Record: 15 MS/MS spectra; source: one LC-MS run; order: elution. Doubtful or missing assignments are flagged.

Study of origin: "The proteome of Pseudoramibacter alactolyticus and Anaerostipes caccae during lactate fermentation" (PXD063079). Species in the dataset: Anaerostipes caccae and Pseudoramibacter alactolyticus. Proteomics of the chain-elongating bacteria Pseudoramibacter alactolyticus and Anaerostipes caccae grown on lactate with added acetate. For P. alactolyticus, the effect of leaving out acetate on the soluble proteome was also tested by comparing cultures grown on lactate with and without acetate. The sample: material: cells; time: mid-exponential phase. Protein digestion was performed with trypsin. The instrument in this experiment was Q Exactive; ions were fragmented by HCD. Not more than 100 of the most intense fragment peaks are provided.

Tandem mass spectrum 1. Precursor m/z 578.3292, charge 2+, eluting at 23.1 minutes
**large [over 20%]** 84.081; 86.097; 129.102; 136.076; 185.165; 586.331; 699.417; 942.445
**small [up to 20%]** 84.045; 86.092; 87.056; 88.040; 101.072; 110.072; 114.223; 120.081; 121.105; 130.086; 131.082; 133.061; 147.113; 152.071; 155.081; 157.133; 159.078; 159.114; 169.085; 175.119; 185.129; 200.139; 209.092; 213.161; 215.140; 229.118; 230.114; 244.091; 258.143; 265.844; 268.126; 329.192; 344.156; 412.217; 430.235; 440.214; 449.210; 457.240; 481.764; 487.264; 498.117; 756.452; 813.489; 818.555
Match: TGANIIVGTPGR (confidence 99%)
Fragment annotation: 86.10 is immonium L/I | 699.42 is y7 | 586.33 is y6 | 185.17 is internal IV-CO | 487.26 is y5 | 344.16 is b4 | 457.24 is b5 | 329.19 is y3 | 175.12 is y1 | 230.11 is b3 | 159.08 is b2 | 87.06 is immonium N | 213.16 is internal IV | 430.24 is y4 | 131.08 is a2 | 440.21 is b5-NH3 | 155.08 is internal PG | 258.14 is internal VGT

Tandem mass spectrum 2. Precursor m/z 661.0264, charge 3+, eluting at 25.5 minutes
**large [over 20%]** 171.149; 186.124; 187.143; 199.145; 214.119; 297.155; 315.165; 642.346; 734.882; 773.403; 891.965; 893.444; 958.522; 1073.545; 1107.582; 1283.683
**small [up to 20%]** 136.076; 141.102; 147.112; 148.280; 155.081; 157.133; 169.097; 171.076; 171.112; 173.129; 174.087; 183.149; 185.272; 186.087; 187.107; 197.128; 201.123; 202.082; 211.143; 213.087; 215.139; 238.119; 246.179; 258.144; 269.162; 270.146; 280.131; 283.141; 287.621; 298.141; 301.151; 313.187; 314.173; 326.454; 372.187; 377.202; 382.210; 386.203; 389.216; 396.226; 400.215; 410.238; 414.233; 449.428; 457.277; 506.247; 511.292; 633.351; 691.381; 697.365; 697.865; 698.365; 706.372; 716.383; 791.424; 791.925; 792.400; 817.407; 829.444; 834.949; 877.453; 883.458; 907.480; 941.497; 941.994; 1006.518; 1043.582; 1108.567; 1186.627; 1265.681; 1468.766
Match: VVNSLGQPIDGKGPIETEK (confidence 99%)
Fragment annotation: 1283.68 is y12 | 171.15 is a2 | 642.35 is y12 2+ | 186.12 is internal GK | 199.15 is b2 | 773.40 is y7 | 315.17 is internal NSL | 1073.55 is y10 | 958.52 is y9 | 891.97 is y17 2+ | 734.88 is y14 2+ | 214.12 is internal VN | 297.16 is internal NSL-H2O | 883.46 is y17-NH3 2+ | 202.08 is internal NS | 791.93 is y15 2+ isotope | 1006.52 is b10-NH3 | 716.38 is y6 | 186.09 is internal GQ | 1468.77 is y14 | 791.42 is y15 2+ | 834.95 is y16 2+ | 201.12 is internal SL | 313.19 is b3 | 698.37 is y6-H2O | 1186.63 is y11 | 173.13 is internal SL-CO | 147.11 is y1 | 941.99 is y18 2+ isotope | 301.15 is internal VNS | 506.25 is y4 | 183.15 is internal PI-CO | 1265.68 is b13 | 258.14 is y2-H2O | 382.21 is b4-H2O | 697.87 is y13-NH3 2+ | 377.20 is y3 | 697.37 is y13-H2O 2+ | 283.14 is internal GQP | 386.20 is internal SLGQ | 372.19 is internal NSLG | 400.22 is b4 | 941.50 is y18 2+ | 633.35 is b13 2+ | 706.37 is y13 2+ | 396.23 is internal LGQP | 211.14 is internal PI | 155.08 is internal GP | 171.11 is internal LG | 174.09 is internal NS-CO | 414.23 is internal VNSL

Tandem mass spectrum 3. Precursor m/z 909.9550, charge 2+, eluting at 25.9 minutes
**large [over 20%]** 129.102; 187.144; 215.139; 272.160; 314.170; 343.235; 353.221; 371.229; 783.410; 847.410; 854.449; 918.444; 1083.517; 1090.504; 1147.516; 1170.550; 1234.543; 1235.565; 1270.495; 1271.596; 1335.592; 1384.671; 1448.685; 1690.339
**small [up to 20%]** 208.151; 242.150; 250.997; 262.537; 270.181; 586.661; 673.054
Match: TIGVLTSGGDAPAM(ox)NAATR (confidence 99%)
Fragment annotation: 272.16 is b3 | 1335.59 is y14 | 847.41 is y8 | 1448.69 is y15 | 1234.54 is y13 | 215.14 is b2 | 1271.60 is y14-CH4SO | 187.14 is a2 | 918.44 is y9 | 1147.52 is y12 | 371.23 is b4 | 1170.55 is y13-CH4SO | 343.24 is a4 | 1083.52 is y12-CH4SO | 783.41 is y8-CH4SO | 854.45 is y9-CH4SO | 1090.50 is y11 | 353.22 is b4-H2O | 270.18 is internal IGV

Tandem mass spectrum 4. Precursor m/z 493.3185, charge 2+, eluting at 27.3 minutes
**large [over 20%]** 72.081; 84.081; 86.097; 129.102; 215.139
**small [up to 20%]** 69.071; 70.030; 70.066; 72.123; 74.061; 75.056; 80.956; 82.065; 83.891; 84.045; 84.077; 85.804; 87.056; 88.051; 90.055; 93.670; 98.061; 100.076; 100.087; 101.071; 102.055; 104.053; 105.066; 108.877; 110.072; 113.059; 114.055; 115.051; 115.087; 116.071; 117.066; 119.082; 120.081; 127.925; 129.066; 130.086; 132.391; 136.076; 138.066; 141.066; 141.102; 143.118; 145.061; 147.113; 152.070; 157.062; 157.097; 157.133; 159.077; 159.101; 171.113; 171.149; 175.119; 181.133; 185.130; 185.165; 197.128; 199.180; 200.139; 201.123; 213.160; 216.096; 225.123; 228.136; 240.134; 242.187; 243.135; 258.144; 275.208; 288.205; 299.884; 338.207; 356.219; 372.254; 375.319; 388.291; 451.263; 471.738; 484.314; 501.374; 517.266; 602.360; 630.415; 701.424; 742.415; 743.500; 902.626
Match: EIIEILKK (confidence 99%)
Fragment annotation: 86.10 is immonium L/I | 129.10 is y1-H2O | 215.14 is a2 | 84.08 is immonium K-NH3 | 243.14 is b2 | 147.11 is y1 | 743.50 is y6 | 630.42 is y5 | 130.09 is y1-NH3 | 102.06 is a1 | 356.22 is b3 | 84.05 is immonium E-H2O | 501.37 is y4 | 484.31 is precursor-H2O 2+ | 275.21 is y2 | 388.29 is y3 | 338.21 is b3-H2O | 372.25 is y6 2+ | 225.12 is b2-H2O

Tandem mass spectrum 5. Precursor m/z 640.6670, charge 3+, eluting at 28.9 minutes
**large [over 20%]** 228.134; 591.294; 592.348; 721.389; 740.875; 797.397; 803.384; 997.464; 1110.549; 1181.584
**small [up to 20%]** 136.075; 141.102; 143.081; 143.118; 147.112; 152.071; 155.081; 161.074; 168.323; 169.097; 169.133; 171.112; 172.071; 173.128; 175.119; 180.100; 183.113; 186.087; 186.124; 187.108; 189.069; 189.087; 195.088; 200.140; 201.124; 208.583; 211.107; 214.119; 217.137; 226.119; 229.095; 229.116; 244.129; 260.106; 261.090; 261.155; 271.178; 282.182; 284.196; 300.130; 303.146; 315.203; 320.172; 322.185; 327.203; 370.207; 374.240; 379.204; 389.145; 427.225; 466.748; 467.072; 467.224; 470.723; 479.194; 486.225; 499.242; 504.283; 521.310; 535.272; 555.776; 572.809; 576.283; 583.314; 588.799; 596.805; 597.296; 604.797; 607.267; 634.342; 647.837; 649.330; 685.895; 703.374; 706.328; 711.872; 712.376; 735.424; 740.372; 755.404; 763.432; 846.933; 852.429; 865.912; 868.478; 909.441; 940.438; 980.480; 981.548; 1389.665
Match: LNVNGGAIAIGHPVGASGC(cam)R (confidence 99%)
Fragment annotation: 803.38 is y8 | 228.13 is b2 | 997.46 is y10 | 1181.58 is y12 | 797.40 is y17 2+ | 591.29 is y12 2+ | 740.88 is y16 2+ isotope | 1110.55 is y11 | 740.37 is y16 2+ | 647.84 is y13 2+ | 607.27 is y6 | 211.11 is b2-NH3 | 300.13 is internal NGGA | 940.44 is y9 | 186.12 is internal NV-CO | 175.12 is y1 | 846.93 is y18 2+ | 214.12 is internal NV | 499.24 is y10 2+ | 200.14 is a2 | 706.33 is y7 | 195.09 is internal GH | 327.20 is b3 | 470.72 is y9 2+ | 712.38 is y15 2+ isotope | 711.87 is y15 2+ | 143.12 is internal IG-CO | 229.10 is internal NGG | 171.11 is internal IG | 555.78 is y11 2+ | 172.07 is internal NG | 186.09 is internal GGA

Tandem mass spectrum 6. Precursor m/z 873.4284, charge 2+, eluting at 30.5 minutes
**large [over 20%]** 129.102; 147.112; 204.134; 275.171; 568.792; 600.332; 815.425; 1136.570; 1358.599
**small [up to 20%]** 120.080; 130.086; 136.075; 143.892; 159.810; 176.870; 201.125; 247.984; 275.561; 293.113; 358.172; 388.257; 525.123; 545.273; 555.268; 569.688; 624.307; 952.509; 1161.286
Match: FGLYEPSHGSAPDIAGK (confidence 90%)
Fragment annotation: 1136.57 is y12 | 129.10 is y1-H2O | 204.13 is y2 | 275.17 is y3 | 147.11 is y1 | 568.79 is y12 2+ | 1358.60 is b13 | 600.33 is y6 | 815.43 is y9 | 624.31 is y13-H2O 2+ | 136.08 is immonium Y | 120.08 is immonium F | 293.11 is internal YE | 388.26 is y4 | 130.09 is y1-NH3

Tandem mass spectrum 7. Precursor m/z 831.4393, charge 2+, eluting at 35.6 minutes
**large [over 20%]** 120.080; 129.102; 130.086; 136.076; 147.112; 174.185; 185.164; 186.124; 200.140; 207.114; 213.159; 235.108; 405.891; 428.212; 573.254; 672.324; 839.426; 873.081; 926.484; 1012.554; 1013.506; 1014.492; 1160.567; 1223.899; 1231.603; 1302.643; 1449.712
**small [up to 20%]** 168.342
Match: LVFAAFSGSHQDAIAK (confidence 90%)
Fragment annotation: 213.16 is b2 | 1160.57 is y11 | 129.10 is y1-H2O | 120.08 is immonium F | 185.16 is a2 | 1013.51 is y10 | 1449.71 is y14 | 1302.64 is y13 | 147.11 is y1 | 1231.60 is y12 | 428.21 is internal QDAI | 235.11 is internal FS | 200.14 is y2-H2O | 207.11 is internal FS-CO | 130.09 is y1-NH3

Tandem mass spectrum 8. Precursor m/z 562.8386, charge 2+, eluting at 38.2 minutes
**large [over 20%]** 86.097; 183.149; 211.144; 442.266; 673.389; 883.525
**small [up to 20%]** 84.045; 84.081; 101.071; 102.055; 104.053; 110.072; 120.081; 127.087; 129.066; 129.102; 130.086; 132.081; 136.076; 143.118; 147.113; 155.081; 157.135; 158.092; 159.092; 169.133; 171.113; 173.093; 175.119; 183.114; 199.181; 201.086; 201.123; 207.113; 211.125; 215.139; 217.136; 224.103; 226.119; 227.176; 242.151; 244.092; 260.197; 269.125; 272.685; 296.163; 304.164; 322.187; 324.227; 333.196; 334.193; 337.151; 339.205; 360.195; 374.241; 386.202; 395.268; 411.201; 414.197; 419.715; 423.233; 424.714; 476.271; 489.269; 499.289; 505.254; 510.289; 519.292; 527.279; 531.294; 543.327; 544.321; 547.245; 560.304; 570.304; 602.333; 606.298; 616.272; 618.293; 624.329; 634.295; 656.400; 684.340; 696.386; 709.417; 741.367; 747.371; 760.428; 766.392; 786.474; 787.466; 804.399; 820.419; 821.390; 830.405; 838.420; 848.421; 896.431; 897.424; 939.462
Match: AGIPIIADGGIK (confidence 99%)
Fragment annotation: 86.10 is immonium L/I | 673.39 is y7 | 183.15 is internal IP-CO | 883.53 is y9 | 442.27 is y9 2+ | 211.14 is internal IP | 560.30 is y6 | 786.47 is y8 | 129.10 is y1-H2O | 199.18 is internal II-CO | 374.24 is y4 | 84.08 is immonium K-NH3 | 147.11 is y1 | 489.27 is y5 | 227.18 is internal II | 324.23 is internal IPI | 242.15 is b3 | 130.09 is y1-NH3 | 101.07 is a2 | 129.07 is b2 | 171.11 is internal GI | 395.27 is internal PIIA | 260.20 is y2 | 143.12 is internal GI-CO | 339.21 is b4 | 244.09 is internal ADG

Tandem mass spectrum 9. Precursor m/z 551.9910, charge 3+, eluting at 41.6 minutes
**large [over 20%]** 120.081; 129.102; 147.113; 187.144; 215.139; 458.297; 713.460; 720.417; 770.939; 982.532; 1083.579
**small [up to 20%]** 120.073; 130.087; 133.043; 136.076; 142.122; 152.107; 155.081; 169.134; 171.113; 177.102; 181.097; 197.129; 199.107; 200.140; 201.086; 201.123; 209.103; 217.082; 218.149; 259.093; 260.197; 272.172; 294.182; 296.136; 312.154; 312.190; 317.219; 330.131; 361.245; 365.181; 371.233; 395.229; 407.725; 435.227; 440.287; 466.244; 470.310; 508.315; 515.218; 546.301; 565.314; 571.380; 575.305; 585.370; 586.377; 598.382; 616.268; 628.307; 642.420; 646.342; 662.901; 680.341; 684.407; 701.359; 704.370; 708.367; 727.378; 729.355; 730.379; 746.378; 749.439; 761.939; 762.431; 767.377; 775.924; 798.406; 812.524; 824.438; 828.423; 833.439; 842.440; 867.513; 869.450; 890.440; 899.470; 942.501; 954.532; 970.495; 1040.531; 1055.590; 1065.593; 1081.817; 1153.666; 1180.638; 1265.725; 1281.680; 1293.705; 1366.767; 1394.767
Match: ITDENRLVAALPTLK (confidence 99%)
Fragment annotation: 770.94 is y14 2+ | 458.30 is y4 | 720.42 is y13 2+ | 1083.58 is b10 | 187.14 is a2 | 129.10 is y1-H2O | 147.11 is y1 | 215.14 is b2 | 713.46 is y7 | 662.90 is y12 2+ | 260.20 is y2 | 294.18 is internal LPT-H2O | 130.09 is y1-NH3 | 1055.59 is a10 | 181.10 is internal PT-H2O | 440.29 is y4-H2O | 761.94 is y14-H2O 2+ | 598.38 is y11 2+ | 199.11 is internal PT | 729.36 is b6 | 171.11 is internal VA | 571.38 is y5 | 842.44 is b7 | 365.18 is b6 2+ | 642.42 is y6 | 762.43 is y14-NH3 2+ | 1394.77 is b13 | 197.13 is b2-H2O | 312.19 is internal LPT | 812.52 is y8 | 515.22 is internal DENR | 361.25 is y3 | 1293.71 is b12 | 217.08 is internal TD | 1265.73 is a12 | 1366.77 is a13 | 312.15 is b3-H2O | 701.36 is a6

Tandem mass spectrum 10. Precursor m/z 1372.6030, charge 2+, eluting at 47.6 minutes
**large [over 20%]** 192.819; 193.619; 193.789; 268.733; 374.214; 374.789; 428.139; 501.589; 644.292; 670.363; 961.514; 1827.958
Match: SGDADVVVAGGC(cam)ENM(ox)SM(ox)APYVLDQAR (confidence 60%)
Fragment annotation: 961.51 is y8 | 374.21 is y3 | 644.29 is b7 | 428.14 is b5-H2O

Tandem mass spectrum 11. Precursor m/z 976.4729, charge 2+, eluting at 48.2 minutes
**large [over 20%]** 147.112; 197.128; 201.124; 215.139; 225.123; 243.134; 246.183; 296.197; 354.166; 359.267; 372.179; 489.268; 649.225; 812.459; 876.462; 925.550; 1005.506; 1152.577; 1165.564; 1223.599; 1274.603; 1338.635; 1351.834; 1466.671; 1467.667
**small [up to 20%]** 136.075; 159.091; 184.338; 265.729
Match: EIELEDAFENM(ox)GAQIVK (confidence 50%); else EIELEDAFENM(ox)GAQLVK (confidence 50%)
These differ only by I and L, which have the same mass.
Fragment annotation, taking the likeliest candidate: 215.14 is a2 | 243.13 is b2 | 354.17 is b3-H2O | 1338.64 is y12 | 1005.51 is y9 | 1467.67 is y13 | 372.18 is b3 | 225.12 is b2-H2O | 876.46 is y8 | 1152.58 is y10 | 246.18 is y2 | 1223.60 is y11 | 359.27 is y3 | 812.46 is y8-CH4SO | 147.11 is y1

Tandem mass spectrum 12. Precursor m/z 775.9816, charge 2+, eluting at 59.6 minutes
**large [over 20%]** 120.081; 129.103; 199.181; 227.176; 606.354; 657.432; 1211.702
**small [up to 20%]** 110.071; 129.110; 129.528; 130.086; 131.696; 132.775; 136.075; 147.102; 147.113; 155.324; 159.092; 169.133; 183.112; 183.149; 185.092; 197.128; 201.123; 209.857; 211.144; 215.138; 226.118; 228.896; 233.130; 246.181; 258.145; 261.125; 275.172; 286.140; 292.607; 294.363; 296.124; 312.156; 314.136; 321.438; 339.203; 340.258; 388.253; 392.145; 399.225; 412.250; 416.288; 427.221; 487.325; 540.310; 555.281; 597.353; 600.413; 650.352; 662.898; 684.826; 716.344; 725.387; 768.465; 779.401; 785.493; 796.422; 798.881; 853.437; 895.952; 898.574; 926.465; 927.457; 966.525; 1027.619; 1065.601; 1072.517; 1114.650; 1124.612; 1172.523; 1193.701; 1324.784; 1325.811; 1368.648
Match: IIIPSEIQGIAGLVK (confidence 99%)
Fragment annotation: 1211.70 is y12 | 227.18 is b2 | 606.35 is y12 2+ | 199.18 is a2 | 657.43 is y7 | 129.10 is y1-H2O | 785.49 is y8 | 898.57 is y9 | 1114.65 is y11 | 314.14 is internal PSE | 1324.78 is y13 | 427.22 is internal IPSE | 1027.62 is y10 | 487.33 is y5 | 662.90 is y13 2+ | 555.28 is internal PSEIQ | 147.11 is y1 | 416.29 is y4 | 768.47 is y8-NH3 | 1193.70 is y12-H2O | 340.26 is b3 | 246.18 is y2 | 185.09 is internal PS | 600.41 is y6 | 296.12 is internal PSE-H2O | 130.09 is y1-NH3 | 211.14 is internal IP | 597.35 is y12-H2O 2+ | 183.15 is internal IP-CO

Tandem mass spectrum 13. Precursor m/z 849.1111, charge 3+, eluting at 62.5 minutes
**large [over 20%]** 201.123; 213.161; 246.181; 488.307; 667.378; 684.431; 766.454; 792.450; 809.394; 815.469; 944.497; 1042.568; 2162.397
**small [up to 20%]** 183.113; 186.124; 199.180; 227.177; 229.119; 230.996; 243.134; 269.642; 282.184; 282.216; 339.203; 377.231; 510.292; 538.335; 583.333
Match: AGKPALEVFEEAM(ox)NNIMPVLEVK (confidence 90%)
Fragment annotation: 684.43 is y6 | 815.47 is y7 | 766.45 is b8 | 1042.57 is b10 | 488.31 is y4 | 201.12 is internal EV-CO | 246.18 is y2 | 213.16 is internal VL | 667.38 is b7 | 243.13 is internal LE | 538.34 is b6 | 510.29 is internal PALEV | 229.12 is internal EV | 186.12 is internal GK

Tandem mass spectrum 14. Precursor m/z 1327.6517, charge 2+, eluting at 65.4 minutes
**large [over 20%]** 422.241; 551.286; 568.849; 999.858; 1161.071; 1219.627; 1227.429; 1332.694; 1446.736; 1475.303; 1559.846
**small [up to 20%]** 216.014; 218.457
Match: VSM(ox)PGMM(ox)DTILNLGLNDVAVEGFAK (confidence 45%); else VSM(ox)PGM(ox)MDTILNLGLNDVAVEGFAK (confidence 40%); else VSMPGM(ox)M(ox)DTILNLGLNDVAVEGFAK (confidence 5%)
The fragments leave the site open.
Fragment annotation, taking the likeliest candidate: 1219.63 is y12 | 1446.74 is y14 | 1559.85 is y15 | 551.29 is y5 | 422.24 is y4 | 1332.69 is y13 | 1161.07 is y22 2+

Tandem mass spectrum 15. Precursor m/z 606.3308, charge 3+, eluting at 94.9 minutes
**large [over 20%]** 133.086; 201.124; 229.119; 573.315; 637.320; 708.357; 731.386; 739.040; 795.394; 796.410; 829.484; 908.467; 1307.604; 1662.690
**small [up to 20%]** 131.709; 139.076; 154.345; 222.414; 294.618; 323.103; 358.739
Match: DIANPIATILSAAMM(ox)LR (confidence 45%); else DIANPIATILSAAM(ox)MLR (confidence 45%)
The fragments leave the site open.
Fragment annotation, taking the likeliest candidate: 201.12 is a2 | 795.39 is y7 | 908.47 is y8 | 731.39 is y7-CH4SO | 229.12 is b2 | 708.36 is y6 | 637.32 is y5 | 796.41 is b8